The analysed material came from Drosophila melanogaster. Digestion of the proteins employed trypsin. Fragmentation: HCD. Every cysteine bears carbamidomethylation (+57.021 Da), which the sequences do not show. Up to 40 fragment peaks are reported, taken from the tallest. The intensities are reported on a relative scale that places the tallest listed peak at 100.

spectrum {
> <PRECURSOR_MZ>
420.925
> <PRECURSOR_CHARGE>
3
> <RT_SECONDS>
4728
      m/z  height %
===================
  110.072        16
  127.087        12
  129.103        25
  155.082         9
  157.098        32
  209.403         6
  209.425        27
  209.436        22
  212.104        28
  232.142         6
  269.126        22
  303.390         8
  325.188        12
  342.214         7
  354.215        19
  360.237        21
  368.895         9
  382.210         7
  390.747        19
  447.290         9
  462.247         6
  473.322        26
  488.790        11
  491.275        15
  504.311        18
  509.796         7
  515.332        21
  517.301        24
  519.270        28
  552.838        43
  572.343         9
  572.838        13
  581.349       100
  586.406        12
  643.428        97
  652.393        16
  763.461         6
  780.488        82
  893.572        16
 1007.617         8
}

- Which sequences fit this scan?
  1. VGPNLHGLIGRK - 0.99

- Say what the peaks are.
  y3 360.237 | y4 473.322 | y5 586.406 | y6 643.428 | y7 780.488 | y7++ 390.747 | y8 893.572 | y8++ 447.290 | y9 1007.617 | y9++ 504.311 | y10++ 552.838 | y10+++ 368.895 | y11++ 581.349 | b2 157.098 | y7-NH3 763.461 | y11-NH3++ 572.838 | a2 129.103 | internal-GP-CO 127.087 | internal-GP 155.082 | internal-PN 212.104 | internal-GPN 269.126 | internal-PNL 325.188 | internal-GPNL 382.210 | internal-PNLH 462.247 | internal-PNLHG 519.270 | immonium H 110.072